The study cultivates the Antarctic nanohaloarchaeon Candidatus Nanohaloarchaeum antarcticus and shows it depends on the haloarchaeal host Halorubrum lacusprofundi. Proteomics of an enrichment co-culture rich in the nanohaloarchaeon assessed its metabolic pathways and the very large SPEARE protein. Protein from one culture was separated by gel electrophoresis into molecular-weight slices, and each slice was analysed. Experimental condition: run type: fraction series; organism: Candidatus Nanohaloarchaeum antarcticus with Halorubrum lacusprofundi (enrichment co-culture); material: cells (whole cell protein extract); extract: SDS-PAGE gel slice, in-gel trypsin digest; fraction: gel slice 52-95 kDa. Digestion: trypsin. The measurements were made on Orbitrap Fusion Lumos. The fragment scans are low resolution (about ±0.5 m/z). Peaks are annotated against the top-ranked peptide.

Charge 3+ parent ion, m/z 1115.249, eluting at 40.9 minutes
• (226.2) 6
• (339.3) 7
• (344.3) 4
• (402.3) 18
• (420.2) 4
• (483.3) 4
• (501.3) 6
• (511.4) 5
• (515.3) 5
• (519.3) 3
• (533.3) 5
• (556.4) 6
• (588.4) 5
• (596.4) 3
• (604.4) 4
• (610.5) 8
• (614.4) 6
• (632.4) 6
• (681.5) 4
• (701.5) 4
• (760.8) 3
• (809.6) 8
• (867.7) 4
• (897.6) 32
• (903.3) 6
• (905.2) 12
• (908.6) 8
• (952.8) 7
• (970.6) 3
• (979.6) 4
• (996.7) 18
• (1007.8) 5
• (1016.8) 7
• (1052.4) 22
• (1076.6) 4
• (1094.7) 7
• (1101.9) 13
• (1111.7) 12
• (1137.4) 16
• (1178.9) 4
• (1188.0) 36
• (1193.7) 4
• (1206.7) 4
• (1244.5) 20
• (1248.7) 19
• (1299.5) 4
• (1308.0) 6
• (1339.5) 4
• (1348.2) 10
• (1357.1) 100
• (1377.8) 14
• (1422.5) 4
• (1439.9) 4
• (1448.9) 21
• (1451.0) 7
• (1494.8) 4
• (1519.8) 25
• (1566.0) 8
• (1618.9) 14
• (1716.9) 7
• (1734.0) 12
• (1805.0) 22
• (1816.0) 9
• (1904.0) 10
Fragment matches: 402.3 [y4], 588.4 [y6], 701.5 [y7], 897.6 [y9], 996.7 [y10], 1111.7 [y11], 556.4 [y11^2+], 1248.7 [y12], 1377.8 [y13], 1448.9 [y14], 1519.8 [y15], 1618.9 [y16], 1734.0 [y17], 867.7 [y17^2+], 1805.0 [y18], 903.3 [y18^2+], 1904.0 [y19], 952.8 [y19^2+], 1016.8 [y20^2+], 1052.4 [y21^2+], 1101.9 [y22^2+], 1137.4 [y23^2+], 1188.0 [y24^2+], 1244.5 [y25^2+], 1357.1 [y27^2+], 905.2 [y27^3+], 1422.5 [y28^2+], 1451.0 [y29^2+], 501.3 [b6], 632.4 [b7], 970.6 [b10], 979.6 [y10-NH3], 1094.7 [y11-NH3], 1716.9 [y17-NH3], 1007.8 [y20-H2O^2+], 1299.5 [y26-H2O^2+], 339.3 [b4-H2O], 483.3 [b6-H2O], 614.4 [b7-H2O], 604.4 [a7], 1348.2 [y27-H2O^2+ or y27-NH3^2+]
Best match: IVSGSGMPQITAVAQVADVAAEHDVPVIADGGIR, 99%
PTMs: none; Formula: C144H239N41O48S; Monoisotopic mass: 3342.7242 Da; Backbone bonds with an ion: 23 of 33; Measured neutral mass: 3342.725 Da; Order not fixed by the main ion series: I1-S5, P8-Q9, P26-V27, A29-D30, G31-R34